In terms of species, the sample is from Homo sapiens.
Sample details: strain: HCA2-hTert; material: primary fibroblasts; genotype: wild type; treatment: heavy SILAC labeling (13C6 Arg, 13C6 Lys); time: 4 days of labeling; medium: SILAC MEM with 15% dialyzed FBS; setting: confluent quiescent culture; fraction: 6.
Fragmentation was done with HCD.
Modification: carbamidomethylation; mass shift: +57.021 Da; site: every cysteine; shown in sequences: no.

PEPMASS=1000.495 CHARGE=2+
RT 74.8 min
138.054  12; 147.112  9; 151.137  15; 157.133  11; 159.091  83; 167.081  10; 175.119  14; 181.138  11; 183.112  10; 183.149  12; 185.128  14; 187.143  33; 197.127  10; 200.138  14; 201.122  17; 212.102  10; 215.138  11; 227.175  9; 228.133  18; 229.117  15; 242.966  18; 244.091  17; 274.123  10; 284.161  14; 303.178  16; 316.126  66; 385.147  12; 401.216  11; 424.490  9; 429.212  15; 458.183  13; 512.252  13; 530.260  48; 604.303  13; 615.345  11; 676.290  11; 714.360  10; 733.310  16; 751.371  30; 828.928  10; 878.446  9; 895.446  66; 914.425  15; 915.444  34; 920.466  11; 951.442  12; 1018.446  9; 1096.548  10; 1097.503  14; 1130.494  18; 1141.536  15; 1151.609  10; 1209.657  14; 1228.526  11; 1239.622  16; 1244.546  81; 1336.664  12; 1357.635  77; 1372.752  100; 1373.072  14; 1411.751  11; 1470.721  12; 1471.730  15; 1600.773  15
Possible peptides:
1) TIWEIINSEYFTAEQR | 99%
Mods: none; Formula: C91H134N22O29; Cleavages seen: 9 of 15; Protein: Plectin (PLEC, Q15149); Residues: 3060-3075; Protein's organism: Homo sapiens; Order not fixed by the main ion series: T1-I2, N7-Y10, T12-E14
Explained peaks:
159.091 Imm-W
175.119 y1
187.143 a2
197.127 b2-H2O
215.138 b2
303.178 y2
401.216 b3
429.212 internal IWE
512.252 b4-H2O
530.260 b4
604.303 y5
751.371 y6
1244.546 y10
1357.635 y11
1470.721 y12
1471.730 y12 iso1